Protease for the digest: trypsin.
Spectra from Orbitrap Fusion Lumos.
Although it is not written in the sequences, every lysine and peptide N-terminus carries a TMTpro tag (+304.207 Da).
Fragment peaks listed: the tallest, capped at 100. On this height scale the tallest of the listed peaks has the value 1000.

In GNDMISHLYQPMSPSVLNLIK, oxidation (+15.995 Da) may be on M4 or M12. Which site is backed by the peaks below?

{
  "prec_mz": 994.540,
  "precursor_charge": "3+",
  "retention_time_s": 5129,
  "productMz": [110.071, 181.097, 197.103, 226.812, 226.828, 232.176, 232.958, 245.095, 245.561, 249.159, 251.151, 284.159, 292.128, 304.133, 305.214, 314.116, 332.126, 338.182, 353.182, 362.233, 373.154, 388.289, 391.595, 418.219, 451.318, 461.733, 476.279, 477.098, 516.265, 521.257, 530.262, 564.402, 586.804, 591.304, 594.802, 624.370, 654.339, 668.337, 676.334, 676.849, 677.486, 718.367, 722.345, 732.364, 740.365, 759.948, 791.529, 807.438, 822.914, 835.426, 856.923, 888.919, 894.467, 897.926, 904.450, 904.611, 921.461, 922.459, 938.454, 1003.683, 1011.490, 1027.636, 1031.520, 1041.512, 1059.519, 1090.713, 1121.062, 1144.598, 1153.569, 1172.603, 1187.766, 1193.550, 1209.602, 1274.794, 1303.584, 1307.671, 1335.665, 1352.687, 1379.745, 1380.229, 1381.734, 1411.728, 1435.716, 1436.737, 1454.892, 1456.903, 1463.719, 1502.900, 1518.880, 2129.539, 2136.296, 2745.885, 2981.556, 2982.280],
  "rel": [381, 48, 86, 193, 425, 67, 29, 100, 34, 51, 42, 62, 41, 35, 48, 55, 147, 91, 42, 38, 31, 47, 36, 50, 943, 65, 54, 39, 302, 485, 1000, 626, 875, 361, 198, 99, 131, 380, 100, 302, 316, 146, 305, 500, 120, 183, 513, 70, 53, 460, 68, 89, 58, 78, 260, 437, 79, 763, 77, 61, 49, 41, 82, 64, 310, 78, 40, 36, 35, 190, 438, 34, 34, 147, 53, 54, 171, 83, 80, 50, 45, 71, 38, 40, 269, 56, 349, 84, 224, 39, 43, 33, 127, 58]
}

The site is M12, and the peptide is written GNDMISHLYQPM(+15.99)SPSVLNLIK. Placement on M12 fits b7 2+ at 530.262, b8 2+ at 586.804 and b6 at 922.459; placement on M4 does not.

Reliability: near certain
Identified fragments: 451.318 (y1 +K), 564.402 (y2 +I), 677.486 (y3 +L), 791.529 (y4 +N), 904.611 (y5 +L), 1003.683 (y6 +V), 1090.713 (y7 +S), 1187.766 (y8 +P), 1274.794 (y9 +S), 1518.880 (y11 +PM(+15.99)), 759.948 (y11 2+), 362.233 (b1 +G), 476.279 (b2 +N), 591.304 (b3 +D), 722.345 (b4 +M), 835.426 (b5 +I), 922.459 (b6 +S), 1059.519 (b7 +H), 530.262 (b7 2+), 1172.603 (b8 +L), 586.804 (b8 2+), 1335.665 (b9 +Y), 668.337 (b9 2+), 1463.719 (b10 +Q), 732.364 (b10 2+), 897.926 (b13 2+ +PM(+15.99)S), 1209.602 (b19 2+), 1454.892 (y11-CH4SO), 904.450 (b6-H2O), 1041.512 (b7-H2O), 521.257 (b7-H2O 2+), 888.919 (b13-H2O 2+), 807.438 (a5), 894.467 (a6), 1031.520 (a7), 1307.671 (a9), 245.095 (internal-PM(+15.99)), 251.151 (internal-HL), 284.159 (internal-PSV), 292.128 (internal-YQ), 314.116 (internal-PM(+15.99)S-H2O), 332.126 (internal-PM(+15.99)S), 338.182 (internal-ISH), 373.154 (internal-QPM(+15.99)), 624.370 (internal-PSVLNL), 110.071 (imm H), 305.214 (intact tag)